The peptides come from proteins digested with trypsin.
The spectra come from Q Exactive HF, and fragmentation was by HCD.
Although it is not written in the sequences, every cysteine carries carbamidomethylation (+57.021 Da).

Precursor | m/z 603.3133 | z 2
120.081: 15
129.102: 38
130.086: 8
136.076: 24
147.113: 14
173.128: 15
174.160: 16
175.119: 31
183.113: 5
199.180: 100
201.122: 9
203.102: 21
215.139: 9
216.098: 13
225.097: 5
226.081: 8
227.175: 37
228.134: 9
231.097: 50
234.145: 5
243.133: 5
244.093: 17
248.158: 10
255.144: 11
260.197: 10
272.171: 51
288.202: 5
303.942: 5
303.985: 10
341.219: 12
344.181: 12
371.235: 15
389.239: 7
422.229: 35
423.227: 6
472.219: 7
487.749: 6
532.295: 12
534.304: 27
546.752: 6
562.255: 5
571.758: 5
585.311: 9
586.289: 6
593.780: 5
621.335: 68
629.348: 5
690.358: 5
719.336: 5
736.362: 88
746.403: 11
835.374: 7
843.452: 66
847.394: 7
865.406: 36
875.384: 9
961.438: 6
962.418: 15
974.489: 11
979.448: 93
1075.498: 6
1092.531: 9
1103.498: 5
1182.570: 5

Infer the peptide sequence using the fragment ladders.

Given a precursor m/z of 603.3133 and a charge of 2+, the neutral mass equals 1204.612 Da.

The y ions, taken from the C-terminus, build up from water plus a proton (19.018):
y1 175.119: +156.101 = R
y2 272.171: +97.052 = P
y3 371.235: +99.064 = V
y4 534.304: +163.069 = Y
y5 621.335: +87.031 = S
y6 736.362: +115.027 = possibly D
y7 865.406: +129.044 = E
y8 979.448: +114.042 = N
y9 1092.531: +113.083 = L/I
MH+ minus the last y ion: 113.09 = L/I

From a start of one proton (1.007), the b ions read from the N-terminal end:
b2 227.175: +226.168 = possibly L/I + L/I
b3 341.219: +114.044 = N
b(n) 835.374: +494.155 = a gap, left open
MH+ minus water minus the last b ion: 352.23 = a gap, left open

These singly charged ions give only part of the sequence: LLNE{115.027}SYVPR. Mass does not tell L from I, so L stands for either.

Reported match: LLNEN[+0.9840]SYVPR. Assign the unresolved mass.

Gap 115.027 -> N[+0.9840] (115.027)
Total: 1204.609 Da calculated, 1204.612 Da from the precursor.

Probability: 99%
Explained peaks: 136.08 (immonium Y) | 175.12 (y1+) | 199.18 (a2+) | 216.10 (int. NE-CO) | 226.08 (int. NE-H2O) | 227.18 (b2+) | 228.13 (int. LN) | 244.09 (int. NE) | 255.14 (y2-NH3+) | 272.17 (y2+) | 341.22 (b3+) | 371.24 (y3+) | 534.30 (y4+) | 621.34 (y5+) | 719.34 (y6-NH3+) | 736.36 (y6+) | 835.37 (b7+) | 847.39 (y7-H2O+) | 865.41 (y7+) | 961.44 (y8-H2O+) | 962.42 (y8-NH3+) | 979.45 (y8+) | 1075.50 (y9-NH3+) | 1092.53 (y9+)